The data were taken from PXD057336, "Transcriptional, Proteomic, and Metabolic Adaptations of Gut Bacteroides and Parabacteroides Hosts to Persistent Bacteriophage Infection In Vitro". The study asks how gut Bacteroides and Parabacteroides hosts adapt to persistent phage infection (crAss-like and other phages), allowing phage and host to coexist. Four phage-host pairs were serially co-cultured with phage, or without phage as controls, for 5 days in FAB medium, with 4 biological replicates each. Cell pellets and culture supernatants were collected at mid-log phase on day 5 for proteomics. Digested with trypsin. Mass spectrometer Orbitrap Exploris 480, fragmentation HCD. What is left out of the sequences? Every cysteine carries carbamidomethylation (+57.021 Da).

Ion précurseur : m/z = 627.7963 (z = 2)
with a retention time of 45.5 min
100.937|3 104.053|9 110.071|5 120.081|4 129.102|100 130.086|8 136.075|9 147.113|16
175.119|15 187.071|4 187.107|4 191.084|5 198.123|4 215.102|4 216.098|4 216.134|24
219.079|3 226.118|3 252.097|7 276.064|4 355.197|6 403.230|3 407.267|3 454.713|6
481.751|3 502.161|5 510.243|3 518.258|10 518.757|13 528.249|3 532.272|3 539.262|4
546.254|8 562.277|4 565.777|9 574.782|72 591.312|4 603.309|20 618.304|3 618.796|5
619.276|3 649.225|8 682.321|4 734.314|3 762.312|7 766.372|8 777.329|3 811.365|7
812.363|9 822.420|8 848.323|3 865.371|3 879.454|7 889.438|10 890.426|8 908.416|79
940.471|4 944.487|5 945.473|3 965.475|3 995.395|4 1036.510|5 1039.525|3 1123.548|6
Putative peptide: MSKPECDFIK
Posterior probability: 0.99
Mods: only the fixed ones
Calculated monoisotopic mass: 1253.5784 Da
Matched intensity: 51%
Residues whose order the peaks leave open: C6-D7
Assigned peaks: 129.102 y1-H2O, 908.416 y7, 147.113 y1, 518.757 y8²⁺, 104.053 immonium M, 649.225 internal-PECDF, 130.086 y1-NH3, 811.365 y6, 762.312 internal-PECDFI, 355.197 internal-KPE, 454.713 y7²⁺, 1123.548 y9, 1036.510 y8, 618.796 prec-H2O²⁺, 191.084 a2, 502.161 internal-PECD, 120.081 immonium F, 682.321 y5, 562.277 y9²⁺, 995.395 b8, 219.079 b2, 407.267 y3, 619.276 prec-NH3²⁺, 848.323 b7, 510.243 y8-NH3²⁺